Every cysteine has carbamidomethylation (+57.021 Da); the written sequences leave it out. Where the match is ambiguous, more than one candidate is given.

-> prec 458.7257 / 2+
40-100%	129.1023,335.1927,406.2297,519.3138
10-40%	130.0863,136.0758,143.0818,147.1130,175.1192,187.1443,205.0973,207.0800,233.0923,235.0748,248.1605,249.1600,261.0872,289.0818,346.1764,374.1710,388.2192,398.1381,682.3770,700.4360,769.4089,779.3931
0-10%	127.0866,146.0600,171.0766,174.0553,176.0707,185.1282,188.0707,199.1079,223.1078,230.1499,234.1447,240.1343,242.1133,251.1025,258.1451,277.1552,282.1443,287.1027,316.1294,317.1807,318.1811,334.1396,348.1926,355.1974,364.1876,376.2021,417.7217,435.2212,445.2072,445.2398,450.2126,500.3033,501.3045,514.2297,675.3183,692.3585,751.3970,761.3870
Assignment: M[Oxidation]SYIASTK
ID confidence: firm
Modified residues: oxidation on M1
Chemical formula: C39H65N9O14S
Matched intensity: 71%
Protein: Catenin alpha-3 (CTNNA3, Q9UI47)
Location: 824-831
Organism: Homo sapiens
Peak labels: y1 at 147.1130, y2 at 248.1605, y3 at 335.1927, y4 at 406.2297, y5 at 519.3138, y6 at 682.3770, y7 at 769.4089, b2 at 235.0748, b3 at 398.1381, y1-18 at 129.1023, y1-17 at 130.0863, y2-18 at 230.1499, y3-18 at 317.1807, y4-18 at 388.2192, y5-18 at 501.3045, y7-18 at 751.3970, y7-18^2 at 376.2021, b2-64 at 171.0766, b3-64 at 334.1396, a2 at 207.0800, precursor-17^2 at 450.2126, internal IA at 185.1282, internal SY-28 at 223.1078, internal SY-18 at 233.0923, internal YI-28 at 249.1600, internal SY at 251.1025, internal YI at 277.1552, internal SYI-18 at 346.1764, internal YIA at 348.1926, internal SYI at 364.1876, internal SYIA at 435.2212, immonium Y at 136.0758

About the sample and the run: The sample is from Homo sapiens. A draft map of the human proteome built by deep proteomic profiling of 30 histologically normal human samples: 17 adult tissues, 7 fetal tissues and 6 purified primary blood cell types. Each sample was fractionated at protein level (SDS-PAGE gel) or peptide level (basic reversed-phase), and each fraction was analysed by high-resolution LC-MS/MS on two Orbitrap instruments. Sample conditions: clinical group: histologically normal; time: fetal; material: heart; extract: basic reversed-phase peptide fractionation; method: basic reversed-phase fractionation, LTQ Orbitrap Elite; fraction: 21. The protein sample was treated with trypsin for digestion. Fragmentation was carried out by HCD.